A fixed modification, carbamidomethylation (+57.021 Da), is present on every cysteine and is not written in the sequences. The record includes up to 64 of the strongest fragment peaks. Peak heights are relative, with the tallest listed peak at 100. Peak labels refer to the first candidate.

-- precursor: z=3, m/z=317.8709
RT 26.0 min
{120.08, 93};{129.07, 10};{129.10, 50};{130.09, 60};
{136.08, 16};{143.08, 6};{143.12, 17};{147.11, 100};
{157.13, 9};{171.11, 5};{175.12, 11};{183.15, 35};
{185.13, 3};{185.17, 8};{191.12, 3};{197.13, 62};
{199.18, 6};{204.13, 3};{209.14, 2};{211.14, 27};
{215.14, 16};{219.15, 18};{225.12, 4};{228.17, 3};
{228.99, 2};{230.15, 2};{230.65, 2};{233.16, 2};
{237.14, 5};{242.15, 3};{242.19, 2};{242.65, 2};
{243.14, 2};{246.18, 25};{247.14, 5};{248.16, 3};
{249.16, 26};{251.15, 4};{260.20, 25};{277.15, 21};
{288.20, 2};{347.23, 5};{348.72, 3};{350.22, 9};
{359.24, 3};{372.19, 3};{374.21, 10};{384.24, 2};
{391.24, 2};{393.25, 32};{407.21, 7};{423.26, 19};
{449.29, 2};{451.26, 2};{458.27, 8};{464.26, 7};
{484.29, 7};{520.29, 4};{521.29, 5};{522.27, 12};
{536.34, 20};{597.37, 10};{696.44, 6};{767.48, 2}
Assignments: [(147.11, "y1 +K"), (248.16, "y2 +T"), (347.23, "y3 +V"), (484.29, "y4 +H"), (242.65, "y4^2"), (597.37, "y5 +L"), (696.44, "y6 +V"), (348.72, "y6^2"), (767.48, "y7 +A"), (384.24, "y7^2"), (185.13, "b2 +IA"), (129.10, "y1-H2O"), (130.09, "y1-NH3"), (230.15, "y2-H2O"), (157.13, "a2"), (228.17, "a3"), (242.15, "AAV internal"), (350.22, "VLH internal"), (449.29, "VLHV internal")]
First choice: IAAVLHVTK
Assignment confidence: high
PTMs: none | Elemental formula: C44H78N12O11 | Calculated monoisotopic mass: 950.5913 Da | Precursor neutral mass: 950.591 Da | Order not shown by the fragments: I1-A2

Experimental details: Enzymatic digestion was performed using trypsin. Recorded with HCD fragmentation (instrument: Orbitrap Exploris 480).